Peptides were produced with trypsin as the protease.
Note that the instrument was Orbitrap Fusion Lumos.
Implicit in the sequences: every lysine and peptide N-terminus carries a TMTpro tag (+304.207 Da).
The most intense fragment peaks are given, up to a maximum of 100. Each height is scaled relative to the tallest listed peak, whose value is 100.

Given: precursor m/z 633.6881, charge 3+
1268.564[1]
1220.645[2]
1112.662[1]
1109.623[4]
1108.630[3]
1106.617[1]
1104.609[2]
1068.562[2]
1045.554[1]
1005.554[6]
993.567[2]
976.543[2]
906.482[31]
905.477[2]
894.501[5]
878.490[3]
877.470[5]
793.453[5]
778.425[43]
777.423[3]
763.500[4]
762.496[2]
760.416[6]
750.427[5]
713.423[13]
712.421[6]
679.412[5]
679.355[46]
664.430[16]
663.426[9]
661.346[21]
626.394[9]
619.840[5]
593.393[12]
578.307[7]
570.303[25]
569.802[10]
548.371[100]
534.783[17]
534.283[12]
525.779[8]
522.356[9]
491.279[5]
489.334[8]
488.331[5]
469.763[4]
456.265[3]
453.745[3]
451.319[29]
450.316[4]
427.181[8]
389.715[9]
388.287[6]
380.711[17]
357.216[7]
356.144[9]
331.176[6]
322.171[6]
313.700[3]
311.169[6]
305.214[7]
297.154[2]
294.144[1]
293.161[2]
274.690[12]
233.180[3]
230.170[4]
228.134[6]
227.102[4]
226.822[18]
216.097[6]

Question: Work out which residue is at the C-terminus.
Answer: That is lysine (K).

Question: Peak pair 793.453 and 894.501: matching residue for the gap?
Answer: They sit 101.048 apart, and that matches threonine (T) (residue mass 101.048).

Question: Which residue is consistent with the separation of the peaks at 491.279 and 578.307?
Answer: The gap equals 87.028 and corresponds to serine (S), which has a residue mass of 87.032.

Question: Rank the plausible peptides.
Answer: {"GESTVQVTNMPK": 0.99}

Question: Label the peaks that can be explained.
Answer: 216.097: TN internal | 228.134: VQ internal | 274.690: y2++ | 305.214: cleaved tag | 451.319: y1 | 491.279: b2 | 548.371: y2 | 578.307: b3 | 661.346: b4-H2O | 679.355: b4 | 679.412: y3 | 750.427: a5 | 760.416: b5-H2O | 778.425: b5 | 793.453: y4 | 877.470: y5-NH3 | 878.490: a6 | 894.501: y5 | 906.482: b6 | 976.543: y6-NH3 | 993.567: y6 | 1005.554: b7 | 1104.609: y7-NH3 | 1220.645: b9

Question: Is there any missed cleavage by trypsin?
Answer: It has none.

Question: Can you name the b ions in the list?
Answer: b2, b3, b4, b5, b6, b7 and b9.

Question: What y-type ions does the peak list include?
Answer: y1, y2, y3, y4, y5 and y6.

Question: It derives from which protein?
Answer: Peptidase C1A papain C-terminal domain-containing protein (Bd0084, Q6MRJ5), residues 39 to 50.